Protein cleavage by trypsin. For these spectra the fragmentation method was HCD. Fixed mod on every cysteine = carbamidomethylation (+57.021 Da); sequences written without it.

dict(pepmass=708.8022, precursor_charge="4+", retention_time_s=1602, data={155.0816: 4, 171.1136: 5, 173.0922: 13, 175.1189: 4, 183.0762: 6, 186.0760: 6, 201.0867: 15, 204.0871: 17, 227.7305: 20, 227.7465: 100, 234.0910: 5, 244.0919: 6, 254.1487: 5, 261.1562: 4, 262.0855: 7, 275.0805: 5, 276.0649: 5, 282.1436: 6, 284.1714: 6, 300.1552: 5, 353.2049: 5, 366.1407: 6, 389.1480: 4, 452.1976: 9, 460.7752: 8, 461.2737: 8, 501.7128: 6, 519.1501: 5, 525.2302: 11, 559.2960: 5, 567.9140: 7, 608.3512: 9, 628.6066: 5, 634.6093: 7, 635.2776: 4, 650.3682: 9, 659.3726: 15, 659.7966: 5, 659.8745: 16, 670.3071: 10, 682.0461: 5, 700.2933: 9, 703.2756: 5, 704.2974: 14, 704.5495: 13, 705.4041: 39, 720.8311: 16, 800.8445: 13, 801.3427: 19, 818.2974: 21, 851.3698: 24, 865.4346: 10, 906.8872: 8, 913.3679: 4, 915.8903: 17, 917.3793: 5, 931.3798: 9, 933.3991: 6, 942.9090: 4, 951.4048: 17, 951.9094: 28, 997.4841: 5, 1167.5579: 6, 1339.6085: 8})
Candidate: EAVNECDIAETCTGDSSQCPPNLHK [firm, 99%]
Monoisotopic mass: 2831.1797 Da | Intensity explained: 59% | Observed mass: 2831.180 Da | Order not shown by the fragments: E1-A2, N4-C6, G14-D15, S16-Q18, P21-L23, H24-K25
Ions assigned:
y(6) 705.4041
y(17)++ 13C 951.9094
y(15)++ 851.3698
b(7) 818.2974
y(14)++ 13C 801.3427
y(17)++ 951.4048
y(16)++ 915.8903
y(13)++ 720.8311
b(2) 201.0867
prec-H2O++++ 704.2974
prec-NH3++++ 704.5495
a(2) 173.0922
y(14)++ 800.8445
b(5)-H2O 525.2302
y(12)++ 670.3071
y(7) 865.4346
y(5) 608.3512
b(8) 931.3798
y(12) 1339.6085
y(16)-H2O++ 906.8872
y(15)+++ 567.9140
int. TC 262.0855
y(17)+++ 634.6093
y(2) 284.1714
b(3)-H2O 282.1436
b(2)-H2O 183.0762
y(10) 1167.5579
int. NE 244.0919
int. PPNLH 559.2960
int. NECD 519.1501
y(6)++ 353.2049
b(3) 300.1552
b(6) 703.2756
int. CD 276.0649
int. AV 171.1136
int. TC-CO 234.0910
b(8)-H2O 913.3679
int. CDI 389.1480